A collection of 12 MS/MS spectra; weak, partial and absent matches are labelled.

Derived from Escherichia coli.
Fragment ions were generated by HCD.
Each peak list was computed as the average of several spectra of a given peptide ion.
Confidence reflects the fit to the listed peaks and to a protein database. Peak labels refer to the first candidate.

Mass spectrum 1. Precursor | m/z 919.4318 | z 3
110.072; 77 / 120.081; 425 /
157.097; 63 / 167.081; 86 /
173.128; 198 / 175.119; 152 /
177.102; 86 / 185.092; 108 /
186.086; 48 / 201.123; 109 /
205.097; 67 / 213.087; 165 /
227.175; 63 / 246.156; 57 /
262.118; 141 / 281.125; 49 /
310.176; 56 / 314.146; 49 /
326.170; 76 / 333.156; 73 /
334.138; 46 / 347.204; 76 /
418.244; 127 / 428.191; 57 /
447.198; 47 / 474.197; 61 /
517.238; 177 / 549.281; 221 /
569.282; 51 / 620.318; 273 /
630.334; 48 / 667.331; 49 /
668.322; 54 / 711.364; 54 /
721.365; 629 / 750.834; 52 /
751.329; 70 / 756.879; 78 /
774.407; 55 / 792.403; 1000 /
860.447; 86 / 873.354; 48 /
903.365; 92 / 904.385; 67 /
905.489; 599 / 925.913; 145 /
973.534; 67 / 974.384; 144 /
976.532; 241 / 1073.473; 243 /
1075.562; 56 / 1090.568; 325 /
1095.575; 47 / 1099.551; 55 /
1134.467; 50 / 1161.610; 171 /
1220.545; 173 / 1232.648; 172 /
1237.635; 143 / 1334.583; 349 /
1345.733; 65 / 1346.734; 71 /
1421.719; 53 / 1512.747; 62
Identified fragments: 175.119 (y_1 +R); 246.156 (y_2 +A); 347.204 (y_3 +T); 418.244 (y_4 +A); 549.281 (y_5 +M); 620.318 (y_6 +A); 721.365 (y_7 +T); 792.403 (y_8 +A); 905.489 (y_9 +L); 976.532 (y_10 +A); 1090.568 (y_11 +N); 1237.635 (y_12 +F); 1421.719 (y_14 +PS); 711.364 (y_14(2+)); 201.123 (b_2 +SL); 903.365 (b_8); 1073.473 (b_10 +AV); 1220.545 (b_11 +F); 751.329 (b_14-H2O(2+)); 173.128 (a_2); 157.097 (int(PS-CO)); 167.081 (int(PS-H2O)); 177.102 (int(GF-CO)); 185.092 (int(PS)); 186.086 (int(NA)); 205.097 (int(GF)); 213.087 (int(N[Deamidated]P)); 262.118 (int(FN)); 333.156 (int(FNA)); 517.238 (int(PSFNA)); 110.072 (Imm-H); 120.081 (Imm-F)
Likeliest peptide: SLDDGFMHAVFN[Deamidated]PSFNALATAMATAR, probability 99%
PTMs: deamidation on N12
Calculated monoisotopic mass: 2755.2734 Da

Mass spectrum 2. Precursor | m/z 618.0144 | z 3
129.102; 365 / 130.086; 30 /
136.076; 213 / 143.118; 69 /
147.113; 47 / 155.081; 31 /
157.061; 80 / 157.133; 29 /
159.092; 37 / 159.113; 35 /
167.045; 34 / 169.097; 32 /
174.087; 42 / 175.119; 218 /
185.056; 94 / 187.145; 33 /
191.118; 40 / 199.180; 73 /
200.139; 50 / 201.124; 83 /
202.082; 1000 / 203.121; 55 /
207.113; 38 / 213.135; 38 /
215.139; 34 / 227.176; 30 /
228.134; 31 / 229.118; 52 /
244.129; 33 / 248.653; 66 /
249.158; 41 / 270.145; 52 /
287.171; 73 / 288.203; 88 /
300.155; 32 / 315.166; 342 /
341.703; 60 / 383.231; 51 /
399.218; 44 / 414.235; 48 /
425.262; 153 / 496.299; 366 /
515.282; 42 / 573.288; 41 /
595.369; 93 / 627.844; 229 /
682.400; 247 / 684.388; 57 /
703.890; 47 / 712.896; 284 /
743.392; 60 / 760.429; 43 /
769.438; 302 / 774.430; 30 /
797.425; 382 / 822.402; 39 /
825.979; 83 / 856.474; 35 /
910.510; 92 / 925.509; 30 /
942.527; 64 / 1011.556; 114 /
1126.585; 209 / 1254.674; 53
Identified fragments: 175.119 (y_1 +R); 288.203 (y_2 +L); 425.262 (y_3 +H); 213.135 (y_3(2+)); 496.299 (y_4 +A); 248.653 (y_4(2+)); 595.369 (y_5 +V); 682.400 (y_6 +S); 341.703 (y_6(2+)); 797.425 (y_7 +D); 399.218 (y_7(2+)); 910.510 (y_8 +I); 1011.556 (y_9 +T); 1126.585 (y_10 +D); 1254.674 (y_11 +K); 627.844 (y_11(2+)); 684.388 (y_12(2+) +I); 712.896 (y_13(2+) +G); 769.438 (y_14(2+) +I); 825.979 (y_15(2+) +I); 202.082 (b_2 +SN); 315.166 (b_3 +I); 942.527 (b_9); 703.890 (y_13-H2O(2+)); 760.429 (y_14-H2O(2+)); 185.056 (b_2-NH3); 174.087 (a_2); 287.171 (a_3); 187.145 (int(TI-CO)); 199.180 (int(II-CO)); 200.139 (int(NI-CO)); 201.124 (int(ID-CO)); 215.139 (int(TI)); 227.176 (int(II)); 228.134 (int(NI)); 229.118 (int(ID)); 244.129 (int(KD)); 414.235 (int(GIKD)); 249.158 (y_4(2+) isotope)
Likeliest peptide: SNIIGIKDTIDSVAHLR, probability 99%
PTMs: none
Calculated monoisotopic mass: 1851.0214 Da

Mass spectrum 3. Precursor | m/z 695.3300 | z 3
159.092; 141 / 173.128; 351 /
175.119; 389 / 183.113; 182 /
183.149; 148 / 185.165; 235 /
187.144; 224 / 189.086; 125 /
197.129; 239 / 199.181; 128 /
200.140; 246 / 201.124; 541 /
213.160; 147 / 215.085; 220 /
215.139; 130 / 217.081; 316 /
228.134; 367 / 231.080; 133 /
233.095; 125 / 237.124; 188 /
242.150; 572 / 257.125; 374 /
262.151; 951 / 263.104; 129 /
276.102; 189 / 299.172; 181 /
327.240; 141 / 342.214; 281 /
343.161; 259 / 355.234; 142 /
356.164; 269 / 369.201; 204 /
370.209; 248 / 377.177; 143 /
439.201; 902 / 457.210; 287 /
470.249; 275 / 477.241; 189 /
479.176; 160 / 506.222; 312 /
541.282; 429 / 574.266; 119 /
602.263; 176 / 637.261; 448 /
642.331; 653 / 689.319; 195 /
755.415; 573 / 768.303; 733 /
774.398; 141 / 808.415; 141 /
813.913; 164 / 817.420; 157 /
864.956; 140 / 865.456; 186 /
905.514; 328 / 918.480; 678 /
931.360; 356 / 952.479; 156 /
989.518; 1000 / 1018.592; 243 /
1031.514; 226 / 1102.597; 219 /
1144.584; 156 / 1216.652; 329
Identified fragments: 175.119 (y_1 +R); 369.201 (y_3 +GH); 470.249 (y_4 +T); 541.282 (y_5 +A); 642.331 (y_6 +T); 755.415 (y_7 +L); 918.480 (y_8 +Y); 989.518 (y_9 +A); 1102.597 (y_10 +I); 276.102 (b_3 +SGM); 689.319 (parent-H2O(3+)); 479.176 (int(SEFD))
Likeliest peptide: SGMSEFDIN[Deamidated]IAYLTATGHR, probability 99%
PTMs: deamidation on N9
Calculated monoisotopic mass: 2082.9681 Da

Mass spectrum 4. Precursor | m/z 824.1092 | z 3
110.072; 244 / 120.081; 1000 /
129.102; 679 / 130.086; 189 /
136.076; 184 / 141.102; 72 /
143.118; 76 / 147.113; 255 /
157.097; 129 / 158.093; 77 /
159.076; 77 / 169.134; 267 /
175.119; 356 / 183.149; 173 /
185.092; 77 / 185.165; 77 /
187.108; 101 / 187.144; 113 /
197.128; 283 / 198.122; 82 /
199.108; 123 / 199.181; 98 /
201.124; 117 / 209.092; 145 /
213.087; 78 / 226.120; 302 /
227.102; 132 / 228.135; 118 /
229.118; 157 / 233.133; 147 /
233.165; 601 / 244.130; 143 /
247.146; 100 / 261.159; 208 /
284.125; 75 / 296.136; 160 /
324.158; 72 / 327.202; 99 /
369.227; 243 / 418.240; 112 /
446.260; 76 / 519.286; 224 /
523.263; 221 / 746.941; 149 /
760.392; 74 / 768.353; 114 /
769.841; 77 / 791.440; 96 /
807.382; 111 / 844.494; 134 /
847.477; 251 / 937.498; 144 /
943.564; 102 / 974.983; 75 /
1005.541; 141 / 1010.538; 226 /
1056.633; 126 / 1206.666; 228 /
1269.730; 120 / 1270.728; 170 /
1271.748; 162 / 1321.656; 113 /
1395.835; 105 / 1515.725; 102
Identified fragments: 175.119 (y_1 +R); 369.227 (y_3 +PP); 847.477 (y_7); 1010.538 (y_8 +Y); 1206.666 (y_10 +PV); 1321.656 (y_11 +D); 159.076 (b_2 +SA); 296.136 (b_3 +H); 523.263 (b_5 +VQ); 937.498 (b_9); 158.093 (y_1-NH3); 110.072 (Imm-H); 120.081 (Imm-F); 136.076 (Imm-Y)
Likeliest peptide: SAHVQPVFAVLDPVYTYTLPPR, probability 90%
PTMs: none
Calculated monoisotopic mass: 2469.3056 Da

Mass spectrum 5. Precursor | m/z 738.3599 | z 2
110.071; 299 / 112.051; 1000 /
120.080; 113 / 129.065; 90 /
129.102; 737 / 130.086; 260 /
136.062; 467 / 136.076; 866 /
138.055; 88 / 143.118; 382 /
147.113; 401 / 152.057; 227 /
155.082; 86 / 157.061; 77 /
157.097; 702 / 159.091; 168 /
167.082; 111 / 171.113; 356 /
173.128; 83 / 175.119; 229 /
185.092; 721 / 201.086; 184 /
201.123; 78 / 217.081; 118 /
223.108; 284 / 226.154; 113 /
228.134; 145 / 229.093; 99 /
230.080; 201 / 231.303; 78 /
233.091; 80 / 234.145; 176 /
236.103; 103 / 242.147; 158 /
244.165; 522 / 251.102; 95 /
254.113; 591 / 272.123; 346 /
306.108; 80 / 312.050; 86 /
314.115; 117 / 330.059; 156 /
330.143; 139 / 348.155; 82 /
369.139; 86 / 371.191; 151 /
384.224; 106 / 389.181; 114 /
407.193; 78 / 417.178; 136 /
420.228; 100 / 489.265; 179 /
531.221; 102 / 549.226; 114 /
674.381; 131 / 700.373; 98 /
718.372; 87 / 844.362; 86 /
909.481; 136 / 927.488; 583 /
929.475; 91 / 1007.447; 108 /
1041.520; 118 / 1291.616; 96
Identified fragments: 147.113 (y_1 +K); 244.165 (y_2 +P); 489.265 (y_5 +SGT); 927.488 (y_9); 1041.520 (y_10 +N); 1291.616 (y_12 +SY); 185.092 (b_2 +SP); 272.123 (b_3 +S); 549.226 (b_5 +YN); 129.102 (y_1-H2O); 130.086 (y_1-NH3); 226.154 (y_2-H2O); 384.224 (y_4-H2O); 909.481 (y_9-H2O); 167.082 (b_2-H2O); 254.113 (b_3-H2O); 417.178 (b_4-H2O); 531.221 (b_5-H2O); 157.097 (a_2); 173.128 (int(LS-CO)); 201.123 (int(LS)); 223.108 (int(SY-CO)); 228.134 (int(NL)); 229.093 (int(NN)); 233.091 (int(SY-H2O)); 251.102 (int(SY)); 330.143 (int(PSY-H2O)); 348.155 (int(PSY)); 136.076 (Imm-Y)
Likeliest peptide: SPSYNPNNLSGTPK, probability 99%
PTMs: none
Calculated monoisotopic mass: 1474.7052 Da

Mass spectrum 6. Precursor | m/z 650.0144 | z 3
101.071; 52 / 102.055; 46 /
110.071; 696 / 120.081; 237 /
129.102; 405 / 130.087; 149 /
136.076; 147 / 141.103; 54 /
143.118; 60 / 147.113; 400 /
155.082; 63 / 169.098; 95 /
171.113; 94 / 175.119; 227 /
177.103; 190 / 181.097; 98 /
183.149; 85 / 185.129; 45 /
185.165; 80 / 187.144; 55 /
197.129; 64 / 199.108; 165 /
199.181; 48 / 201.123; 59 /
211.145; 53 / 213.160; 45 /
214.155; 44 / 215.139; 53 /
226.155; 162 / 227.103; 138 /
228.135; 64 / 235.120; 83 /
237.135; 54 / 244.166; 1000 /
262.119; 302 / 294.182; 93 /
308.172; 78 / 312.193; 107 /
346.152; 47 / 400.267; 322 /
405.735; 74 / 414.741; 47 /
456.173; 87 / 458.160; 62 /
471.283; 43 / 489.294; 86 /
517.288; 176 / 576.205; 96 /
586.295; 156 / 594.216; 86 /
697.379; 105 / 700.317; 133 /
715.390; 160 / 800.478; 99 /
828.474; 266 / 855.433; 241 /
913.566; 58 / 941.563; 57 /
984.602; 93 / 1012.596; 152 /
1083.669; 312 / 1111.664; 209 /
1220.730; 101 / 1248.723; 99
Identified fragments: 147.113 (y_1 +K); 244.166 (y_2 +P); 700.317 (y_6); 517.288 (b_5); 715.390 (b_7 +PT); 828.474 (b_8 +L); 414.741 (b_8(2+)); 941.563 (b_9 +I); 471.283 (b_9(2+)); 1012.596 (b_10 +A); 1111.664 (b_11 +V); 1248.723 (b_12 +H); 129.102 (y_1-H2O); 130.087 (y_1-NH3); 226.155 (y_2-H2O); 697.379 (b_7-H2O); 405.735 (b_8-H2O(2+)); 489.294 (a_5); 800.478 (a_8); 913.566 (a_9); 984.602 (a_10); 1083.669 (a_11); 1220.730 (a_12); 143.118 (int(AV-CO)); 171.113 (int(AV)); 181.097 (int(PT-H2O)); 185.129 (int(IA)); 187.144 (int(TL-CO)); 197.129 (int(VP)); 199.108 (int(PT)); 215.139 (int(TL)); 227.103 (int(PE)); 235.120 (int(HP)); 237.135 (int(VH)); 262.119 (int(GFG)); 294.182 (int(PTL-H2O)); 308.172 (int(AVH)); 312.193 (int(PTL)); 102.055 (Imm-E); 110.071 (Imm-H); 120.081 (Imm-F)
Likeliest peptide: RGFGVPTLIAVHPEN[Deamidated]DPK, probability 99%
PTMs: deamidation on N15
Calculated monoisotopic mass: 1947.0214 Da

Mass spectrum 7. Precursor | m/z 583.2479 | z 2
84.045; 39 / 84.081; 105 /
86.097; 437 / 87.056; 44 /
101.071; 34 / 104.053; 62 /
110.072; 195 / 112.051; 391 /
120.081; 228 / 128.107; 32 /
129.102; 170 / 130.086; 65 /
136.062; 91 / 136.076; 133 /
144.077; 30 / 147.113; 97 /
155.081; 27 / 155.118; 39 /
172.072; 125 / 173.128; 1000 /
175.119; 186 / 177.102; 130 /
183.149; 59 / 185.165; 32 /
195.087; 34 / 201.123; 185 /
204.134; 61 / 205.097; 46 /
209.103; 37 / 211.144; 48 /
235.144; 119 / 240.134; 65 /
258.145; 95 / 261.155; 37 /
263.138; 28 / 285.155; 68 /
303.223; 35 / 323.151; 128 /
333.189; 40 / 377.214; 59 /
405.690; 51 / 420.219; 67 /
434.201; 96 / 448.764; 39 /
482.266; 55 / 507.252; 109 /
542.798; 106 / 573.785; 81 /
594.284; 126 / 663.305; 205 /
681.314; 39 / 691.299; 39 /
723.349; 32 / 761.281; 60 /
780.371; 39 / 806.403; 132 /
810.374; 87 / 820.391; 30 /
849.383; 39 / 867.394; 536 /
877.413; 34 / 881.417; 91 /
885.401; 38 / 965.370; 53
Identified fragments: 175.119 (y_1 +R); 333.189 (y_3 +TG); 420.219 (y_4 +S); 507.252 (y_5 +S); 594.284 (y_6 +S); 761.281 (y_7 +S[Phospho]); 965.370 (y_9 +GF); 201.123 (b_2 +SI); 258.145 (b_3 +G); 663.305 (y_7-H3PO4); 810.374 (y_8-H3PO4); 405.690 (y_8-H3PO4(2+)); 867.394 (y_9-H3PO4); 434.201 (y_9-H3PO4(2+)); 240.134 (b_3-H2O); 173.128 (a_2); 177.102 (int(GF-CO)); 205.097 (int(GF)); 86.097 (Imm-L/I); 120.081 (Imm-F)
Likeliest peptide: SIGFS[Phospho]SSSTGR, probability 98%
PTMs: phosphorylation on S5
Calculated monoisotopic mass: 1164.4812 Da

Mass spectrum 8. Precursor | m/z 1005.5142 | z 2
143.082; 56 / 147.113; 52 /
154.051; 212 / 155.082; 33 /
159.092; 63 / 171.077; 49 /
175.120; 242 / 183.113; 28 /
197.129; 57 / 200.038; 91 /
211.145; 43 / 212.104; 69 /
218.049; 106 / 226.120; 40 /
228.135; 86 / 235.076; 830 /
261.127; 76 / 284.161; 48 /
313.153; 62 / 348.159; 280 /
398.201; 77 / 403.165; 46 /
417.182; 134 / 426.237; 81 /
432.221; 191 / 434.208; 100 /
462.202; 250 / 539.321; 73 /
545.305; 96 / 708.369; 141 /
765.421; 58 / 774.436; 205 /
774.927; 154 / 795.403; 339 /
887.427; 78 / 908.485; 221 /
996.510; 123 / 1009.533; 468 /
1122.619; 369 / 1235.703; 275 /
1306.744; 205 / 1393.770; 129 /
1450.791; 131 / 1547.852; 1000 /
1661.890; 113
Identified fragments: 175.120 (y_1 +R); 432.221 (y_4 +GAE); 545.305 (y_5 +L); 708.369 (y_6 +Y); 795.403 (y_7 +S); 908.485 (y_8 +L); 1009.533 (y_9 +T); 1122.619 (y_10 +L); 1235.703 (y_11 +L); 1306.744 (y_12 +A); 1393.770 (y_13 +S); 1450.791 (y_14 +G); 1547.852 (y_15 +P); 235.076 (b_2 +SM[Oxidation]); 348.159 (b_3 +L); 765.421 (y_15-H2O(2+)); 171.077 (b_2-CH4SO); 284.161 (b_3-CH4SO); 996.510 (parent-H2O(2+)); 155.082 (int(PG)); 261.127 (int(M[Oxidation]L)); 313.153 (int(PGSA)); 426.237 (int(PGSAL)); 539.321 (int(PGSALL))
Likeliest peptide: SM[Oxidation]LN[Deamidated]PGSALLTLSYLGAER, probability 99%
PTMs: oxidation on M2 and deamidation on N4
Calculated monoisotopic mass: 2009.0139 Da

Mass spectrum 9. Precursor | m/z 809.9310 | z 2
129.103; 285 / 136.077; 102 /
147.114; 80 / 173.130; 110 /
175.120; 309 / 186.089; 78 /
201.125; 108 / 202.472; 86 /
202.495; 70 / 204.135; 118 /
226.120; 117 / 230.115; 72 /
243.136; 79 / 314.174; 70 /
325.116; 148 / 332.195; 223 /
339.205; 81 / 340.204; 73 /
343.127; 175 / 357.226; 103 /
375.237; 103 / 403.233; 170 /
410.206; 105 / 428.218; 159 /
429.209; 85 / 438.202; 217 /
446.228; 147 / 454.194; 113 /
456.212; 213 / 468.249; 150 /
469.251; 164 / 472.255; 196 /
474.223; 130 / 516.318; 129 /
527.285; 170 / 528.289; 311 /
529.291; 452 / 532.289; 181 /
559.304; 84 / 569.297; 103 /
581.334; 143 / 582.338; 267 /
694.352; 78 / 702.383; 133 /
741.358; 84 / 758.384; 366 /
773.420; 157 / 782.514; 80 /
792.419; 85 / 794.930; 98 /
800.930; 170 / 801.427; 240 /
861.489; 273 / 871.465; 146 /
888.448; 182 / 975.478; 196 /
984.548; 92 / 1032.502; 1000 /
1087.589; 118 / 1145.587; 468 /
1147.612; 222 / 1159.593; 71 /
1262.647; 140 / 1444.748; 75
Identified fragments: 175.120 (y_1 +R); 532.289 (y_5); 758.384 (y_7 +PE); 871.465 (y_8 +L); 984.548 (y_9 +L); 1147.612 (y_10 +Y); 1262.647 (y_11 +D); 201.125 (b_2 +SL); 357.226 (b_3 +R); 472.255 (b_4 +D); 861.489 (b_7 +YLL); 1087.589 (b_9 +PE); 1444.748 (b_13); 741.358 (y_7-NH3); 340.204 (b_3-NH3); 173.130 (a_2); 800.930 (parent-H2O(2+)); 801.427 (parent-NH3(2+)); 136.077 (Imm-Y)
Likeliest peptide: SLRDYLLPENSGVR, probability 99%
PTMs: none
Calculated monoisotopic mass: 1617.8475 Da

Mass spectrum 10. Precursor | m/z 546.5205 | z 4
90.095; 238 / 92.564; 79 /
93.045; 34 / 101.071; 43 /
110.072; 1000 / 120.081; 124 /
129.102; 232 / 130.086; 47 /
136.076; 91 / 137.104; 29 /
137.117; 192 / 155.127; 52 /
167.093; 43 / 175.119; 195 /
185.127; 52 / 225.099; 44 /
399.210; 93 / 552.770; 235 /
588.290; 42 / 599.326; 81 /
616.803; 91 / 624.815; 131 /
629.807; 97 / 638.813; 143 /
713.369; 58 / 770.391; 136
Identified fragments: 175.119 (y_1 +R); 399.210 (y_3 +SH); 599.326 (y_5 +SL); 713.369 (y_6 +N); 770.391 (y_7 +G); 552.770 (b_8(2+)); 588.290 (b_9(2+) +A); 638.813 (b_10(2+) +T); 629.807 (b_10-H2O(2+)); 225.099 (int(SH)); 101.071 (Imm-Q); 110.072 (Imm-H); 120.081 (Imm-F)
Likeliest peptide: RWNFRTQDATHGNSLSHR, probability 90%
PTMs: none
Calculated monoisotopic mass: 2182.0529 Da

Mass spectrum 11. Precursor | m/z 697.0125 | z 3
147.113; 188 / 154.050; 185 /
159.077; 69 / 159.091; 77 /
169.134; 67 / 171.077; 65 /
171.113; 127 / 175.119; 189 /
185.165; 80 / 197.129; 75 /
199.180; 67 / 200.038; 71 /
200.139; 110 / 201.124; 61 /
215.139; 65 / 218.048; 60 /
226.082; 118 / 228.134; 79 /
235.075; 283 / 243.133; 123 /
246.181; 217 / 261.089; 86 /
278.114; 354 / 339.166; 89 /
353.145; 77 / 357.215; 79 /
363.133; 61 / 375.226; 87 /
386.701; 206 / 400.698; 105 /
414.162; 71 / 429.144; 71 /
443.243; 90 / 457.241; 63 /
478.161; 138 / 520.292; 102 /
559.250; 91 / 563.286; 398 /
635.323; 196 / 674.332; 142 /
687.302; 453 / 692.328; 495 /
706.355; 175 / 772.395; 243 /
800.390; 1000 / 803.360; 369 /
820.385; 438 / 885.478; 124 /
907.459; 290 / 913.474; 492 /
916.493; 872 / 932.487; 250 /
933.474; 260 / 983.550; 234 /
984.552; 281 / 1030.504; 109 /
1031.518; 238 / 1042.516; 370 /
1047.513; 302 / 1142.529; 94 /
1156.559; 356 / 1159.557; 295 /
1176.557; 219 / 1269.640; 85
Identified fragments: 147.113 (y_1 +K); 246.181 (y_2 +V); 375.226 (y_3 +E); 563.286 (y_5 +GM); 692.328 (y_6 +E); 820.385 (y_7 +Q); 933.474 (y_8 +L); 1047.513 (y_9 +N); 1176.557 (y_10 +E); 159.077 (b_2 +SA); 559.250 (b_5 +ERD); 687.302 (b_6 +Q); 800.390 (b_7 +L); 400.698 (b_7(2+)); 913.474 (b_8 +L); 457.241 (b_8(2+)); 1042.516 (b_9 +E); 1156.559 (b_10 +N); 1269.640 (b_11 +L); 635.323 (b_11(2+)); 357.215 (y_3-H2O); 803.360 (y_7-NH3); 772.395 (a_7); 885.478 (a_8); 200.139 (int(NL-CO)); 215.139 (int(LE-CO)); 228.134 (int(NL)); 243.133 (int(LE)); 261.089 (int(ME))
Likeliest peptide: SAERDQLLENLQEGMEVK, probability 99%
PTMs: none
Calculated monoisotopic mass: 2088.0157 Da

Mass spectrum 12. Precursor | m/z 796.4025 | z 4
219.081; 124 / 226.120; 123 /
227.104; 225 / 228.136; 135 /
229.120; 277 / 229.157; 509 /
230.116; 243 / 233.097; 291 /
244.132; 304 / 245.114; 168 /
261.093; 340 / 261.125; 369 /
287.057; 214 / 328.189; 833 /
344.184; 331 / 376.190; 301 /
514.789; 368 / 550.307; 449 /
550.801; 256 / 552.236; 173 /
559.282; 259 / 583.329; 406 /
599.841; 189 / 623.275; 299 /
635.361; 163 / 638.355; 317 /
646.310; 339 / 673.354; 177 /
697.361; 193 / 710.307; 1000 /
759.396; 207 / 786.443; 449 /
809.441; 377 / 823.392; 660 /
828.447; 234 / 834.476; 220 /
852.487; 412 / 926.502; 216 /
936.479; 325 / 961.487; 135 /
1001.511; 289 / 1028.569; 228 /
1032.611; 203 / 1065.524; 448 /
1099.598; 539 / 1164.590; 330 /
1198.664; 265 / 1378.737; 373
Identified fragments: 552.236 (y_4); 623.275 (y_5 +A); 710.307 (y_6 +S); 823.392 (y_7 +I); 936.479 (y_8 +L); 1065.524 (y_9 +E); 1164.590 (y_10 +V); 673.354 (b_6); 786.443 (b_7 +I); 1028.569 (b_9 +IE); 514.789 (b_9(2+)); 1099.598 (b_10 +A); 550.307 (b_10(2+)); 599.841 (b_11(2+) +V); 635.361 (b_12(2+) +A); 559.282 (y_5-CH4SO); 646.310 (y_6-CH4SO); 759.396 (y_7-CH4SO); 828.447 (b_16-H2O(2+)); 1001.511 (b_19-NH3(2+)); 219.081 (int(AM[Oxidation])); 229.120 (int(VE)); 244.132 (int(KD)); 328.189 (int(VVE)); 550.801 (b_10(2+) isotope)
Likeliest peptide: SITKDQIIEAVAAM[Oxidation]SVMDVVELISAM[Oxidation]EEK, probability 50%; alternatively SITKDQIIEAVAAMSVM[Oxidation]DVVELISAM[Oxidation]EEK, probability 35%